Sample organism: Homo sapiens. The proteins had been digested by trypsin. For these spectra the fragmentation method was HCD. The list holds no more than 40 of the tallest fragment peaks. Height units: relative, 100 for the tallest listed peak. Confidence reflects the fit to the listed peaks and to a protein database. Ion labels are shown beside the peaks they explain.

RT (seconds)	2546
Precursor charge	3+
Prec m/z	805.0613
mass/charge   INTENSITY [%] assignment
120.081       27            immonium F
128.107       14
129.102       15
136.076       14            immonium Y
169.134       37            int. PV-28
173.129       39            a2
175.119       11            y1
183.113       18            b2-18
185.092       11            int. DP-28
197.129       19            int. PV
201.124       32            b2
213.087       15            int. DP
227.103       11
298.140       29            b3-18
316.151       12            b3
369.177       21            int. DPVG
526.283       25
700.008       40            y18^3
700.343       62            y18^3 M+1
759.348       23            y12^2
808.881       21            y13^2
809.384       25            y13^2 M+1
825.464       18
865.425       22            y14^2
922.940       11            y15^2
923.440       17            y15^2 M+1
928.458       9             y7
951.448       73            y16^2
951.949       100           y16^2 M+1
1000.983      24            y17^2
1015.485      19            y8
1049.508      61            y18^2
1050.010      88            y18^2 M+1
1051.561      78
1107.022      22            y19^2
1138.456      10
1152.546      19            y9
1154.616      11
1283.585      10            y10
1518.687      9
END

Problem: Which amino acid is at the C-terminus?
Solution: That is arginine (R).

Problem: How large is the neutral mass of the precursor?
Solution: 2412.162 Da; that is (m/z − 1.00728) times 3.

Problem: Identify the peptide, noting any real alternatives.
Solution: VTDPVGDIVSFMHSFEEKYGR
P(correct): 99%
Runners-up: nothing close